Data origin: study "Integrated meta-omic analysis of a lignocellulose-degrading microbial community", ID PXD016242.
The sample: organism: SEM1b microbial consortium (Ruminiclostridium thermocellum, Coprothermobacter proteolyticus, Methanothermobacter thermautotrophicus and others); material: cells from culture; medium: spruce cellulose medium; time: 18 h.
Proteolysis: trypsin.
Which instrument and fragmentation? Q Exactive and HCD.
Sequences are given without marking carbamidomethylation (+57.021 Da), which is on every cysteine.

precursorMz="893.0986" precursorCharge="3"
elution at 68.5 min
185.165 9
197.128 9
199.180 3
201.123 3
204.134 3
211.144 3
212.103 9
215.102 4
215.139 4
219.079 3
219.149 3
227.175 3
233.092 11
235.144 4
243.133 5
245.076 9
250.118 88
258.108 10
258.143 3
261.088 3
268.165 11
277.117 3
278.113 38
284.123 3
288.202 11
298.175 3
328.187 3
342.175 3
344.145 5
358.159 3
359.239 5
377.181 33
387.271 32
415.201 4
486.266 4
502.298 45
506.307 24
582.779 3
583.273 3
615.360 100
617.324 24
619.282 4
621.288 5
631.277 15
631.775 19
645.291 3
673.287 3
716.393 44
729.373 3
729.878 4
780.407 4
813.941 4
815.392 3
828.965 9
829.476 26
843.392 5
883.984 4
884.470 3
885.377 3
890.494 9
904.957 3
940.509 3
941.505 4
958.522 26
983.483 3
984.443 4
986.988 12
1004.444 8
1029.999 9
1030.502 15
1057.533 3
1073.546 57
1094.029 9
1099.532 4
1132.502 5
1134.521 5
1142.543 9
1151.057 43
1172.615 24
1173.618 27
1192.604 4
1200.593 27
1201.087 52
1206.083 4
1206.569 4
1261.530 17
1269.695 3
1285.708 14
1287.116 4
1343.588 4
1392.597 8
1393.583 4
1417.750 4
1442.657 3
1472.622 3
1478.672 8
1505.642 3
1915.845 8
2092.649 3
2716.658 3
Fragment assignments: -
Likeliest peptide: unassigned
Neutral mass: 2676.274 Da